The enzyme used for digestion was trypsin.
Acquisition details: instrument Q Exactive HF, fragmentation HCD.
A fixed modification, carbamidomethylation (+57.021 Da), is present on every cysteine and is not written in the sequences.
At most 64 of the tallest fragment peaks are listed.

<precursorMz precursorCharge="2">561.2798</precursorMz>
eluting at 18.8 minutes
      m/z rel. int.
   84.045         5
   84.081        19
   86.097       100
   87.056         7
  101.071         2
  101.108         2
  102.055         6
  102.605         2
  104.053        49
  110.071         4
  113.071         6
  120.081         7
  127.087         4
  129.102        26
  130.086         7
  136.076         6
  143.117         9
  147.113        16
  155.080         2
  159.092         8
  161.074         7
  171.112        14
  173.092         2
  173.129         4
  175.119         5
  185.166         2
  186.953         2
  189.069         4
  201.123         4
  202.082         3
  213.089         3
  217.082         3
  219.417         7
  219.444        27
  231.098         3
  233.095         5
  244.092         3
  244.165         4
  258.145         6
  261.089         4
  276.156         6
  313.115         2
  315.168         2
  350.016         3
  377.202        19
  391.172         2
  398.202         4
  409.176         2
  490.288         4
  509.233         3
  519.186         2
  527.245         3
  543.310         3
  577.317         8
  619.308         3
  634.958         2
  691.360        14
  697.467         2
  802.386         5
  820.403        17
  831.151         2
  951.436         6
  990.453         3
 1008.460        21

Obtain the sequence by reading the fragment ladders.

The uncharged mass of the precursor at m/z 561.2798 (2+) is 1120.545 Da.

y series, C-terminal residue first, counted from water plus a proton (19.018):
y1 147.113: +128.095 = K
y2 276.156: +129.043 = E
y3 377.202: +101.046 = T
y4 490.288: +113.086 = L/I
y5 577.317: +87.029 = S
y6 691.360: +114.043 = N
y7 820.403: +129.043 = E
y8 951.436: +131.033 = M
y9 1008.460: +57.024 = G
Gap between the last y ion and the whole peptide (MH+): 113.09 = L/I

We match the spectrum to LGMENSLTEK, calculated mass 1120.543 Da. These steps cannot tell L from I.

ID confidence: 99%
Ion assignments: imm L/I = 86.097, imm M = 104.053, y1-H2O = 129.102, y9 = 1008.460, y3 = 377.202, imm K-NH3 = 84.081, y7 = 820.403, y1 = 147.113, b2 = 171.112, y6 = 691.360, a2 = 143.117, y5 = 577.317, y1-NH3 = 130.086, int GM-CO = 161.074, imm N = 87.056, y2-H2O = 258.145, imm E = 102.055, y8 = 951.436, y2 = 276.156, y7-H2O = 802.386, int ME-CO = 233.095, imm E-H2O = 84.045, y4 = 490.288, int ME = 261.089, int GM = 189.069, int SL = 201.123, int SL-CO = 173.129, int TE-H2O = 213.089, int EN = 244.092, y9-H2O = 990.453, int TE = 231.098, int NS = 202.082, imm K = 101.108, int NSL = 315.168